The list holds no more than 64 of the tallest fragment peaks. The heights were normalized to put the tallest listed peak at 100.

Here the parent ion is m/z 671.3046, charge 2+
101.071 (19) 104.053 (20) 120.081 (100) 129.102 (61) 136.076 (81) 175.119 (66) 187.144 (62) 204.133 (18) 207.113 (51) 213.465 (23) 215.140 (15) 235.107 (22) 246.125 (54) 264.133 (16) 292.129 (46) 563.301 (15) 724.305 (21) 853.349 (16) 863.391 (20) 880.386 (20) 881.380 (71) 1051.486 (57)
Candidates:
* QYGLSDDTWTR | 90%
Modifications: none
Formula: C58H84N16O21
Theoretical neutral mass: 1340.5997 Da
Precursor error: -3.8 ppm
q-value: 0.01
Protein: Uncharacterized protein (MLI01_31650, A0A4Y4BCW4)
Order taken from the database: Q1-Y2, G3-L4, S5-D7, T8-T10
Marked peaks: y1 175.119, y4 563.301, y7 880.386, b2 292.129, a1 101.071, a2 264.133, Y immonium 136.076

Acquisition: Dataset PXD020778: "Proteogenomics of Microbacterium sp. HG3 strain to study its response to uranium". The sample originates from Microbacterium sp. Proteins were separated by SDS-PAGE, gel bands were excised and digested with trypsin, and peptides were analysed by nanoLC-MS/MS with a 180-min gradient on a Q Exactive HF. Protease used: trypsin. Instrument | Q Exactive HF.